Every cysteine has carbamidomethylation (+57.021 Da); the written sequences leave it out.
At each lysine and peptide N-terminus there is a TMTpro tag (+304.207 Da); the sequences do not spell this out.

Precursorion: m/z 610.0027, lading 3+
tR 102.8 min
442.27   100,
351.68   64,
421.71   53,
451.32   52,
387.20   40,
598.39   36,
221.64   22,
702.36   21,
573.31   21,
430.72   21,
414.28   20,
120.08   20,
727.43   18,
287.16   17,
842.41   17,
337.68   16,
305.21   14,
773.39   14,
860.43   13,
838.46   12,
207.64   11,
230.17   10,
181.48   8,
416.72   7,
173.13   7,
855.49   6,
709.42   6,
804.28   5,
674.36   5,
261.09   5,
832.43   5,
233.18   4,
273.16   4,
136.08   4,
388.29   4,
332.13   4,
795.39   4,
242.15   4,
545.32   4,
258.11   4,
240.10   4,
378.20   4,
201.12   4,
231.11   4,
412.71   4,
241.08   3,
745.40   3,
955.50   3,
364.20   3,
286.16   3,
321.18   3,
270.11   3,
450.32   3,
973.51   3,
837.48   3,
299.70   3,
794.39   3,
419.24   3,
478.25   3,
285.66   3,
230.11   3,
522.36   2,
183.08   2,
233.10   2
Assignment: HMEASLQEFK, very strong
Modifications: only the fixed ones; Elemental formula: C69[13C]14H132N16[15N]4O23S; Calculated monoisotopic mass: 1826.9846 Da; Precursor mass error: +0.9 ppm; Matched intensity: 85%; Bond coverage: 9 of 9; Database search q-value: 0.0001; From protein: Insulin-like growth factor-binding protein 5 (Igfbp5, Q07079); Location: 194-203; Observed mass: 1826.986 Da
Matched peaks:
442.27: b1
351.68: b3 2+
421.71: b5-H2O 2+
451.32: y1
387.20: b4 2+
598.39: y2
221.64: b1 2+
702.36: b3
573.31: b2
430.72: b5 2+
414.28: a1
120.08: Imm-F
727.43: y3
287.16: b2 2+
842.41: b5-H2O
305.21: tag ion
773.39: b4
860.43: b5
838.46: y4-NH3
173.13: SL-CO internal
855.49: y4
709.42: y3-H2O
674.36: a3
261.09: ME internal
832.43: a5
332.13: MEA internal
242.15: LQ internal
545.32: a2
258.11: QE internal
240.10: QE-H2O internal
378.20: b4-H2O 2+
201.12: SL internal
745.40: a4
955.50: b6-H2O
973.51: b6
837.48: y4-H2O
299.70: y2 2+
419.24: y4-H2O 2+
478.25: b6-H2O 2+
230.11: QE-CO internal
233.10: ME-CO internal

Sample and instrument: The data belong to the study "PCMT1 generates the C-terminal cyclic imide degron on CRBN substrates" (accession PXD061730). The study covers Homo sapiens and Mus musculus. Urea lysis, reduction and alkylation, methanol-chloroform precipitation, Lys-C/trypsin digestion, TMTpro 16-plex labelling, high-pH reverse-phase fractionation into 20 pooled fractions, LC-MS/MS on an Orbitrap Eclipse. Proteins were subjected to digestion with trypsin. For these measurements the instrument was Orbitrap Eclipse and fragmentation was done by HCD.